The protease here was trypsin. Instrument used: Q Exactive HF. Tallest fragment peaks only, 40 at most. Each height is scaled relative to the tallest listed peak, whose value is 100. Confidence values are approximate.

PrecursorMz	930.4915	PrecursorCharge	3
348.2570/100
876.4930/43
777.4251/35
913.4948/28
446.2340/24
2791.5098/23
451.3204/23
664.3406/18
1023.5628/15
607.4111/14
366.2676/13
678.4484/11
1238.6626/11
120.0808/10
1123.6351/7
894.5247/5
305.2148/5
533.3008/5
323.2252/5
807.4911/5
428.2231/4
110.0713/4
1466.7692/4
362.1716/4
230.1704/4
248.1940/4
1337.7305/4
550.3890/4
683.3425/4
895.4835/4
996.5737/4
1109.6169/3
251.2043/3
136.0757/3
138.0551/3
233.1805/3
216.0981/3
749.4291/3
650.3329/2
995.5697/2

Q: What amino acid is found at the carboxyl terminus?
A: K (lysine).

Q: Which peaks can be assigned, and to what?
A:
ion	m/z
b6	876.4930
b5	777.4251
y1	451.3204
b4	664.3406
b7	1023.5628
y3	607.4111
y4	678.4484
imm F	120.0808
y6	894.5247
cleaved tag	305.2148
b3	533.3008
y5	807.4911
internal-FVD	362.1716
y2	550.3890
y8	1109.6169
internal-NT	216.0981
a5	749.4291
y7	995.5697

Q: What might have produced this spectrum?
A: {"(tmtpro)-GGNMLVFVDVENTNTSEAGVK(tmtpro)": "99%"}

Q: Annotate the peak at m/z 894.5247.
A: What appears at m/z 894.5247 is y6, namely the last 6 residues (SEAGVK), charge 1+.

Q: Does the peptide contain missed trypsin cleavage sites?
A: No missed sites.